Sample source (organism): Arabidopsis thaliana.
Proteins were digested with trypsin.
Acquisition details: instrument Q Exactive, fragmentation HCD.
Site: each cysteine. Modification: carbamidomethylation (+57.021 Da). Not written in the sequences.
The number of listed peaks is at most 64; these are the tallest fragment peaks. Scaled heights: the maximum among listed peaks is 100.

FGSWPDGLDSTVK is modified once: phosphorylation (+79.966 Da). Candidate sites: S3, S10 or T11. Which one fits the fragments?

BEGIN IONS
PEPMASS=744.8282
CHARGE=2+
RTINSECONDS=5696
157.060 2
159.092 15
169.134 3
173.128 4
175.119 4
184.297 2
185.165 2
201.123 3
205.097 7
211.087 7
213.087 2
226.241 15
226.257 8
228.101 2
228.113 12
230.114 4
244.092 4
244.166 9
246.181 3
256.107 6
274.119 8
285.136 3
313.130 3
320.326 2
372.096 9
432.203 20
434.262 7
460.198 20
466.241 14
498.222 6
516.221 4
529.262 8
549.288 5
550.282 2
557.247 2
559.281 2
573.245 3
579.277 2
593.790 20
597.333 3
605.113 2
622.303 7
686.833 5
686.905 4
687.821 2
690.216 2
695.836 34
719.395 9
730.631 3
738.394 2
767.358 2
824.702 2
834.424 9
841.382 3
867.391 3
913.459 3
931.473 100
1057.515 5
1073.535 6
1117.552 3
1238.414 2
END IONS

The site is S3: FGS(ph)WPDGLDSTVK. A fit to y9^2 at 466.241, y8 at 834.424 and y9 at 931.473 is obtained with S3 and not with S10. y9^2 at 466.241, y8 at 834.424 and y9 at 931.473 can be explained by S3 but not by T11.

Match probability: 99%
Fragment assignments: 159.092 [immonium W] | 173.128 [internal-TV-CO] | 201.123 [internal-TV] | 205.097 [b2] | 213.087 [internal-PD] | 246.181 [y2] | 274.119 [b3-H3PO4] | 372.096 [b3] | 434.262 [y4] | 460.198 [b4-H3PO4] | 466.241 [y9^2] | 498.222 [internal-PDGLD] | 549.288 [y5] | 557.247 [b5-H3PO4] | 559.281 [y10^2] | 593.790 [y11-H3PO4^2] | 622.303 [y12-H3PO4^2] | 695.836 [precursor-H3PO4^2] | 719.395 [y7] | 834.424 [y8] | 913.459 [y9-H2O] | 931.473 [y9] | 1117.552 [y10]